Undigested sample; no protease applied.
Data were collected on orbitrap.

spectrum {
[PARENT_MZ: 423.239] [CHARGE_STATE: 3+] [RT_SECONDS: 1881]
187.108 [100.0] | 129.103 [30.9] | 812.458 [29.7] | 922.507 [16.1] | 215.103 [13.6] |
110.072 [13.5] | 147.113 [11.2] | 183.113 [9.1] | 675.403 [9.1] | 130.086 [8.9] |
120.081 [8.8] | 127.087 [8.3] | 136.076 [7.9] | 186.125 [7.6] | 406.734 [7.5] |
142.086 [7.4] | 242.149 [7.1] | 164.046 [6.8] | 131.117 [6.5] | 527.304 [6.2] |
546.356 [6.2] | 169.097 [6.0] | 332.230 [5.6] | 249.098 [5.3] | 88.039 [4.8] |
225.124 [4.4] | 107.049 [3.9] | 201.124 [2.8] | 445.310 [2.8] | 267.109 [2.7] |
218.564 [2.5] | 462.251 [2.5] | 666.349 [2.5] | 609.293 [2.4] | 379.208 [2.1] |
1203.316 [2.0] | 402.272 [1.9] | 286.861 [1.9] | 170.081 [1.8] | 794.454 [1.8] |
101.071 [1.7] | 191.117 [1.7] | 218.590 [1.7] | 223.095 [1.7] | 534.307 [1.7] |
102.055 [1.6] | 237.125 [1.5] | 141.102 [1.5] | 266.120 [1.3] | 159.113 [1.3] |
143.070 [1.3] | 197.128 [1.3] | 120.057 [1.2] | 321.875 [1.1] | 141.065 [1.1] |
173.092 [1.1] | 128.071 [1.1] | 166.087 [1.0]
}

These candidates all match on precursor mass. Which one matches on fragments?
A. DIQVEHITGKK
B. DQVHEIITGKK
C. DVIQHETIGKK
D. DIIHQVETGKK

Choice C, DVIQHETIGKK.

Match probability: 99%
Labelled peaks: a_1 (88.04) | Imm-Q (101.07) | Imm-E (102.06) | Imm-H (110.07) | y_1-H2O (129.10) | y_1-NH3 (130.09) | y_1 (147.11) | GK internal (186.13) | a_2 (187.11) | b_2 (215.10) | IQ internal (242.15) | HE-H2O internal (249.10) | HE internal (267.11) | y_3 (332.23) | IQH internal (379.21) | y_7^2+ (406.73) | y_4 (445.31) | y_8-NH3^2+ (462.25) | y_9^2+ (527.30) | y_5 (546.36) | y_6 (675.40) | y_7-H2O (794.45) | y_7 (812.46) | y_8-H2O (922.51)